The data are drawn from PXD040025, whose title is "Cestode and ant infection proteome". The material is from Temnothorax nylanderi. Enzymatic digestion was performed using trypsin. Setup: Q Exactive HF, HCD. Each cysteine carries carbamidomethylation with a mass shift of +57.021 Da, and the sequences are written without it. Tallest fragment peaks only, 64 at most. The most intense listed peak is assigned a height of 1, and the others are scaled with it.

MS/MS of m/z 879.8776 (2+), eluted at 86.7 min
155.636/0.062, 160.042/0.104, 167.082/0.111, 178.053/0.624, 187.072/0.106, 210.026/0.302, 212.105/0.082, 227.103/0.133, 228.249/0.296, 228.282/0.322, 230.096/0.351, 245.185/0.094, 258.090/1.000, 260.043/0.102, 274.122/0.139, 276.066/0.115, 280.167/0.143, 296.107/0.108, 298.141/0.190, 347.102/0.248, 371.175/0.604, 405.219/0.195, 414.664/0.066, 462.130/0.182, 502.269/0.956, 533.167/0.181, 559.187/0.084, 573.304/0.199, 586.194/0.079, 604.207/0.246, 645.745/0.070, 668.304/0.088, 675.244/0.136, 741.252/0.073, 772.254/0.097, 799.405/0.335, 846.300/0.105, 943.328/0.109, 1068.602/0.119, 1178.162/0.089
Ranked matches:
1. DACDAAANGNPEAPCLL: almost certain
Elemental formula: C70H111N21O28S2
Error: +3.3 ppm
Matched intensity: 48%
Backbone bonds with an ion: 12 of 16
Termini: one end was not made by the enzyme
Residues whose order the peaks leave open: D1-A2, N8-G9, P11-E12
Assigned peaks: 245.185 [y2+] | 405.219 [y3+] | 502.269 [y4+] | 573.304 [y5+] | 799.405 [y7+] | 187.072 [b2+] | 347.102 [b3+] | 462.130 [b4+] | 533.167 [b5+] | 604.207 [b6+] | 675.244 [b7+] | 846.300 [b9+] | 586.194 [b6-H2O+] | 772.254 [b8-NH3+] | 943.328 [b10-NH3+] | 298.141 [PEA internal] | 371.175 [PCL internal] | 668.304 [PEAPCL internal]